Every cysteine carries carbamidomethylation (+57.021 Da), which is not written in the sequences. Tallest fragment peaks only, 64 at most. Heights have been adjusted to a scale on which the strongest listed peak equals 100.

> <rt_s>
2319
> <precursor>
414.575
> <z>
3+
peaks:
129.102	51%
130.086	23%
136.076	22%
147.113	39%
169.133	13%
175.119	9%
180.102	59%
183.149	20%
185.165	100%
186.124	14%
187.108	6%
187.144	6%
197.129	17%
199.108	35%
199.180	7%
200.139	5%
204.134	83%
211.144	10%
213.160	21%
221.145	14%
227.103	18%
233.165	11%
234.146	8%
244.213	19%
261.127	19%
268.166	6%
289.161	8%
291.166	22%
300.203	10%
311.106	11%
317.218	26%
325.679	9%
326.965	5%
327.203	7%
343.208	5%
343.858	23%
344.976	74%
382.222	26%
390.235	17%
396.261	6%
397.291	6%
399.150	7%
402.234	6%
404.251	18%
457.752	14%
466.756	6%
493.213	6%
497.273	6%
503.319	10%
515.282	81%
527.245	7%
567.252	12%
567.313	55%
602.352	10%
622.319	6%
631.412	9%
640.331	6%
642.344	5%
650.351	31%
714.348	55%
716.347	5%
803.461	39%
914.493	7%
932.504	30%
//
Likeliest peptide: LVPEGDKLVGSK
Probability correct: 99%
Elemental formula: C55H96N14O18 | Matched intensity: 40% | Bonds covered: 9 of 11
Peaks accounted for: 129.10: y1-H2O; 130.09: y1-NH3; 147.11: y1; 185.17: a2; 187.11: y4-NH3(2+); 213.16: b2; 234.15: y2; 291.17: y3; 343.86: y10(3+); 390.24: y4; 399.15: internal PEGD; 402.23: y8(2+); 457.75: y9-H2O(2+); 466.76: y9(2+); 503.32: y5; 515.28: y10(2+); 527.25: internal PEGDK; 631.41: y6; 640.33: internal PEGDKL; 803.46: y8; 914.49: y9-H2O; 932.50: y9
Probably mixed in: IM(ox)YSIGK, charge 2, m/z 414.22; its peaks: 204.13: y2; 261.13: b2; 317.22: y3; 404.25: y4; 567.31: y5; 714.35: y6

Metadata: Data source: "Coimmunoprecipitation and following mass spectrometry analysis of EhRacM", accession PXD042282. The sample was taken from Entamoeba histolytica HM-1:IMSS. Digestion protease: trypsin. For these measurements the instrument was Orbitrap Fusion Lumos.